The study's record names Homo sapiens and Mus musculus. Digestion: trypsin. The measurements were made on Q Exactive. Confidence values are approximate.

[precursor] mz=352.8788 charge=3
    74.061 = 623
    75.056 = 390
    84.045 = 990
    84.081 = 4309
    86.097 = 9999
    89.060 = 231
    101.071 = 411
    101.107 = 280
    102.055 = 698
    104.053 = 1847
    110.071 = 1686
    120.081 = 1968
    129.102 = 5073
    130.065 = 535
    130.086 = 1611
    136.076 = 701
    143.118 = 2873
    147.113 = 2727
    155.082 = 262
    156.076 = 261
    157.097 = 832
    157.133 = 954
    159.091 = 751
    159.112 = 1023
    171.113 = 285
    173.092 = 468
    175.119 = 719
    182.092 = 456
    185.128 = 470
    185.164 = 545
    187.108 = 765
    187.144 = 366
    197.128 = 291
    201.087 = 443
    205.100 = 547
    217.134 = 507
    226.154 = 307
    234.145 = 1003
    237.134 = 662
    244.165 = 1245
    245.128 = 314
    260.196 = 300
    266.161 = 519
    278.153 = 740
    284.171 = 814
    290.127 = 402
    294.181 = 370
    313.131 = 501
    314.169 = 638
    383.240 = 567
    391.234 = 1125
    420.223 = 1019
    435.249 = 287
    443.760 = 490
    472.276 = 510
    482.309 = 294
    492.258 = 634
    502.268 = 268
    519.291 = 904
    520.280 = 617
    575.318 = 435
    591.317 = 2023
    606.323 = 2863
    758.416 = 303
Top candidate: GIKFEVVHK, probability 0.99
Mods: none
Molecular formula: C50H81N13O12
Precursor error: +1.7 ppm
Matched intensity: 55%
Measured neutral mass: 1055.615 Da
Stretches of unproven order: G1-I2, F4-E5
Assignments:
    74.061 = 623 = y1++
    75.056 = 390 = none
    84.045 = 990 = immonium E-H2O
    84.081 = 4309 = immonium K-NH3
    86.097 = 9999 = immonium L/I
    89.060 = 231 = none
    101.071 = 411 = none
    101.107 = 280 = immonium K
    102.055 = 698 = immonium E
    104.053 = 1847 = none
    110.071 = 1686 = immonium H
    120.081 = 1968 = immonium F
    129.102 = 5073 = y1-H2O
    130.065 = 535 = none
    130.086 = 1611 = y1-NH3
    136.076 = 701 = none
    143.118 = 2873 = a2
    147.113 = 2727 = y1
    155.082 = 262 = none
    156.076 = 261 = none
    157.097 = 832 = none
    157.133 = 954 = none
    159.091 = 751 = none
    159.112 = 1023 = none
    171.113 = 285 = b2
    173.092 = 468 = none
    175.119 = 719 = none
    182.092 = 456 = none
    185.128 = 470 = none
    185.164 = 545 = none
    187.108 = 765 = none
    187.144 = 366 = none
    197.128 = 291 = none
    201.087 = 443 = none
    205.100 = 547 = none
    217.134 = 507 = none
    226.154 = 307 = none
    234.145 = 1003 = none
    237.134 = 662 = none
    244.165 = 1245 = none
    245.128 = 314 = none
    260.196 = 300 = none
    266.161 = 519 = y2-H2O
    278.153 = 740 = none
    284.171 = 814 = y2
    290.127 = 402 = none
    294.181 = 370 = none
    313.131 = 501 = none
    314.169 = 638 = none
    383.240 = 567 = y3
    391.234 = 1125 = none
    420.223 = 1019 = none
    435.249 = 287 = y7-NH3++
    443.760 = 490 = y7++
    472.276 = 510 = none
    482.309 = 294 = y4
    492.258 = 634 = none
    502.268 = 268 = none
    519.291 = 904 = none
    520.280 = 617 = none
    575.318 = 435 = b5
    591.317 = 2023 = none
    606.323 = 2863 = none
    758.416 = 303 = y6